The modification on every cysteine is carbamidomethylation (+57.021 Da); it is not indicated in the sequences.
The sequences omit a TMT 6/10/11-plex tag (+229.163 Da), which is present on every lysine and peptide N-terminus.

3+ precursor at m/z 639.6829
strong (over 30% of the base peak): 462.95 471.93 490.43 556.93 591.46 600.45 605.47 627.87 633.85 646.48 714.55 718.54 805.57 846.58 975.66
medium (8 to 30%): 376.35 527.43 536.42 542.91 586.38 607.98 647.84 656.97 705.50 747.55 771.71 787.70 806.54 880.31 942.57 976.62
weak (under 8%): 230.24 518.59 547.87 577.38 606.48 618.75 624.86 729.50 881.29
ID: LSTDTVEHSLDNK
ID confidence: almost certain
Modifications: only the fixed ones | Elemental formula: C76[13C]8H139N19[15N]2O29 | Error: +0.6 ppm | Backbone bonds with an ion: 9 of 12 | Organism: Homo sapiens | Order not shown by the fragments: L1-D4
Fragment ions:
  376.35 y1
  471.93 y6++
  490.43 y2
  527.43 y7-H2O++
  536.42 y7++
  547.87 b8-H2O++
  556.93 b8++
  591.46 b9-H2O++
  600.45 b9++
  605.47 y3
  606.48 y3 iso1
  633.85 parent-H2O+++
  646.48 b4
  656.97 b10++
  705.50 b11-H2O++
  714.55 b11++
  718.54 y4
  729.50 b5-H2O
  747.55 b5
  771.71 b12++
  805.57 y5
  806.54 y5 iso1
  846.58 b6
  942.57 y6
  975.66 b7
  976.62 b7 iso1

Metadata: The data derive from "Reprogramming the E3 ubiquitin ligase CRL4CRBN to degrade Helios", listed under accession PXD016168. This one is from Homo sapiens. The proteins underwent trypsin digestion. The spectra come from Orbitrap Fusion Lumos, and fragmentation was by CID. Fragments were measured at unit resolution, so match them within 0.5 m/z.